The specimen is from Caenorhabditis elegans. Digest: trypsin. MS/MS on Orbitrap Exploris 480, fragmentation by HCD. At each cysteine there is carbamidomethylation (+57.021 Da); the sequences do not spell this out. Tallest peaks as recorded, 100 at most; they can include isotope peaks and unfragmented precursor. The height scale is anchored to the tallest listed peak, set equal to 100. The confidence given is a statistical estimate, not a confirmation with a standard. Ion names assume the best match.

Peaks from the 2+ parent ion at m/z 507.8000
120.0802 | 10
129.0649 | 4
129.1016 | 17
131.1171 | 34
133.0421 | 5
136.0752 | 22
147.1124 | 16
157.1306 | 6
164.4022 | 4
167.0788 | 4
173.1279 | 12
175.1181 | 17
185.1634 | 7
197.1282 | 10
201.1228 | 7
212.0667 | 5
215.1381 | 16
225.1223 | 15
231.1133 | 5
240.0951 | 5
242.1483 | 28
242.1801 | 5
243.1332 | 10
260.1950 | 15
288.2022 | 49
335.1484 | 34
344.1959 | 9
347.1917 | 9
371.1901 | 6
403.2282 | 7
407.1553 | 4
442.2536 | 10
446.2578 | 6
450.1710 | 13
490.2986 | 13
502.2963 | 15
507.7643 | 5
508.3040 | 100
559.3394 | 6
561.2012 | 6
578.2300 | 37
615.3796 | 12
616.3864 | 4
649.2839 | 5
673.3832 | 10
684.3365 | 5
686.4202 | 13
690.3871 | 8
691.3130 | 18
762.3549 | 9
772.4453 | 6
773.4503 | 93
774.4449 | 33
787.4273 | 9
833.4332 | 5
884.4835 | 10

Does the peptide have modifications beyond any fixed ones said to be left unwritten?
No.

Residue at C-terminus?
Residue: arginine (R).

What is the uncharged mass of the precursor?
Taking the proton mass 1.00728 off the m/z and then multiplying by 2 gives 1013.585 Da.

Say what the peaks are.
y1 +R = 175.1181, y2 +L = 288.2022, y3 +D = 403.2282, y4 +V = 502.2963, y5 +I = 615.3796, y6 +A = 686.4202, y7 +S = 773.4503, b2 +LQ = 242.1483, y8-NH3 = 884.4835, y8-H2O²⁺ = 442.2536, b2-NH3 = 225.1223, y5 M+1 = 616.3864

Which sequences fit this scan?
LQSAIVDLR
Certainty: 0.99
Competing matches: none found

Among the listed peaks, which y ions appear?
y1, y2, y3, y4, y5, y6 and y7.